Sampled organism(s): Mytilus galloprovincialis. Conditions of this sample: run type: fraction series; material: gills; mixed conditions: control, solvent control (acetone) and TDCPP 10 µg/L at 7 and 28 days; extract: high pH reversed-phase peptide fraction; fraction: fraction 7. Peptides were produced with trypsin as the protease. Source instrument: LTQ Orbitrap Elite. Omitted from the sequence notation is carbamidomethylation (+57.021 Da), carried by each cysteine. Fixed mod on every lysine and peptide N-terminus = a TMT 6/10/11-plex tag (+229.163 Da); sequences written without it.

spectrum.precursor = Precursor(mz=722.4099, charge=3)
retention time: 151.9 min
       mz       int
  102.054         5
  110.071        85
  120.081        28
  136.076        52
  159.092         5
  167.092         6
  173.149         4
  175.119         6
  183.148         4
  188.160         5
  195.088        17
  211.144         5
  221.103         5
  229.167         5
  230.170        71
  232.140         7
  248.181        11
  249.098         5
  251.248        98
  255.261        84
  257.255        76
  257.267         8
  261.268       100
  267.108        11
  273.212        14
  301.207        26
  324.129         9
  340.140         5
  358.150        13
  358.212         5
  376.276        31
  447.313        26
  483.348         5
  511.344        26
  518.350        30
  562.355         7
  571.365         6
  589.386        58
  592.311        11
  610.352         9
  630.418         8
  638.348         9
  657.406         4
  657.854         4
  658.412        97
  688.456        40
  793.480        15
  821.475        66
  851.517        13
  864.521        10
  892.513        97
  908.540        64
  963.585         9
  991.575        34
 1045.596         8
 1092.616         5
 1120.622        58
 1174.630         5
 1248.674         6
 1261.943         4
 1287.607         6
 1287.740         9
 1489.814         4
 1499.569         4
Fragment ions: 102.05: imm E | 110.07: imm H | 120.08: imm F | 136.08: imm Y | 167.09: int. HG-CO | 183.15: int. PL-CO | 195.09: int. HG | 211.14: int. PL | 230.17: whole tag | 249.10: int. EH-H2O | 267.11: int. EH | 273.21: a1 | 301.21: b1 | 324.13: int. EHG | 358.15: int. HGY | 358.21: int. PLF | 376.28: y1 | 447.31: y2 | 483.35: a3 | 511.34: b3 | 518.35: y3 | 589.39: y4 | 592.31: int. PLFYA | 630.42: a4 | 657.85: b10++ | 658.41: b4 | 688.46: y5 | 793.48: a5 | 821.48: b5 | 851.52: y6 | 864.52: a6 | 892.51: b6 | 908.54: y7 | 963.59: a7 | 991.58: b7 | 1045.60: y8 | 1120.62: b8 | 1174.63: y9
Candidate peptides:
1. APLFYAVEHGYVAAAK, 99%
Chemical formula: C98[13C]8H159N21[15N]2O25
Matched intensity: 69%
Backbone bonds with an ion: 14 of 15
Source protein: Uncharacterized protein (MGAL_10B005399, A0A8B6FD06)
Precursor neutral mass: 2164.208 Da
Residues the ladder does not order: P2-L3